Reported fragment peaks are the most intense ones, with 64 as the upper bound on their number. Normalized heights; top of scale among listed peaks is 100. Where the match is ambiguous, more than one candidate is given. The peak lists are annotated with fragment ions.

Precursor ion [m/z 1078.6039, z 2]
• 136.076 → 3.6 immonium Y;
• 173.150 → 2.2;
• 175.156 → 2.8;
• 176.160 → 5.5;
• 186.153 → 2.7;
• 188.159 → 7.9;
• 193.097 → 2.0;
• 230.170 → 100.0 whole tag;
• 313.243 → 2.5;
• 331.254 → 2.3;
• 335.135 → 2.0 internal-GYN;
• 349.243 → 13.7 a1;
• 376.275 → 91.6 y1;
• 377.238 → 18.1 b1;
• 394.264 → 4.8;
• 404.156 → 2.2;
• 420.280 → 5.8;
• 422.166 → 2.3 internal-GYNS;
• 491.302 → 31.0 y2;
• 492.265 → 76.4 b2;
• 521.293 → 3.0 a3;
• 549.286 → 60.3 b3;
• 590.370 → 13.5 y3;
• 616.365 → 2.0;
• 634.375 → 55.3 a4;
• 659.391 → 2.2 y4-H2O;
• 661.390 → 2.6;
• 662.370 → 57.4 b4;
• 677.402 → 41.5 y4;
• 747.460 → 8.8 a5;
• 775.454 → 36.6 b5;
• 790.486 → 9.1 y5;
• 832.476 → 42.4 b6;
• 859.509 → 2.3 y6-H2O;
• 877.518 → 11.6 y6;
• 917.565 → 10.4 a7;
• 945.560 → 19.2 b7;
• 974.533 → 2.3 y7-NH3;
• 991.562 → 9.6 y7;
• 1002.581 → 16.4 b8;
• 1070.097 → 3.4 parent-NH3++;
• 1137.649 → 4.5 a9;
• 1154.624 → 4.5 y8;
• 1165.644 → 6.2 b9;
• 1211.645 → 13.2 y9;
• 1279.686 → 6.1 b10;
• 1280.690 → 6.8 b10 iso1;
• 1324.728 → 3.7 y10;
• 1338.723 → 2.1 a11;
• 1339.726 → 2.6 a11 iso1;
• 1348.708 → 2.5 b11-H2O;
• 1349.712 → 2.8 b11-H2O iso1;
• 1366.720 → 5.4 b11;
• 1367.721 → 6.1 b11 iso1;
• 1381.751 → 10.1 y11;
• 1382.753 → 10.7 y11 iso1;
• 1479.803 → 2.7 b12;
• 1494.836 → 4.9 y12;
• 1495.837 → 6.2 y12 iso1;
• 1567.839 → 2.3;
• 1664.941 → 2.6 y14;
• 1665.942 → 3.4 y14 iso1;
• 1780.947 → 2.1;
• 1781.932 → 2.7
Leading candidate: (+229.16)-FDGILGLGYNSISVDK(+229.16) (very high, 99%)
Formula: C93[13C]8H160N20[15N]2O29 | Error: +0.1 ppm | Backbone bonds with an ion: 15 of 15 | Measured neutral mass: 2155.193 Da | Residues the ladder does not order: none

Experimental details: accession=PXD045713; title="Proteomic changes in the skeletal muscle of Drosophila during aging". Sampled organism(s): Drosophila melanogaster. Experimental condition: run type: fraction series; strain: w1118; material: thorax (skeletal muscle), male; mixed conditions: age 1 week and 8 weeks; fraction: 9. Digestion: trypsin. Instrument: Orbitrap Fusion, HCD.